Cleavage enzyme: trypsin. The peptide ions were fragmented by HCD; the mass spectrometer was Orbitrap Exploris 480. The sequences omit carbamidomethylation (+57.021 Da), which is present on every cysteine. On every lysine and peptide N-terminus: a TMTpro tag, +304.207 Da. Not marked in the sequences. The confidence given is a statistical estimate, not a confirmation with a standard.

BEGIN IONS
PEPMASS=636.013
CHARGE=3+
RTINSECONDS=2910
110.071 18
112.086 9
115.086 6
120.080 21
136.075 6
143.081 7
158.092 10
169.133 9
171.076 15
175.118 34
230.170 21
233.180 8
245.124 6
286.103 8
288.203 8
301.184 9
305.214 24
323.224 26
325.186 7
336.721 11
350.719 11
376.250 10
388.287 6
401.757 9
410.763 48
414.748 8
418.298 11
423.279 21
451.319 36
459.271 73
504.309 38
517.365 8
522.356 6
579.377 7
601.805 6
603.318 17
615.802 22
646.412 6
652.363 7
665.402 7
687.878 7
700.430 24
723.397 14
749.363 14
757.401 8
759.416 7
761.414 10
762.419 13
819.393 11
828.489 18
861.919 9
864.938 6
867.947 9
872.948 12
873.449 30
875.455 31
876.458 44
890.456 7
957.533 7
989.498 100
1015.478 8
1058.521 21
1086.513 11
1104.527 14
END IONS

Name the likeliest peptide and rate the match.
IVERDGLSEAAAQSR
Estimated probability: 99%

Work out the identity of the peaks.
112.086 immonium R-NH3, 158.092 y1-NH3, 175.118 y1, 245.124 y2-NH3, 305.214 intact tag, 401.757 b4++, 418.298 b1, 459.271 b5++, 517.365 b2, 603.318 y6, 646.412 b3, 652.363 b9++, 687.878 b10++, 723.397 b11++, 819.393 y8, 957.533 b6-NH3, 989.498 y10, 1086.513 y11-H2O, 1104.527 y11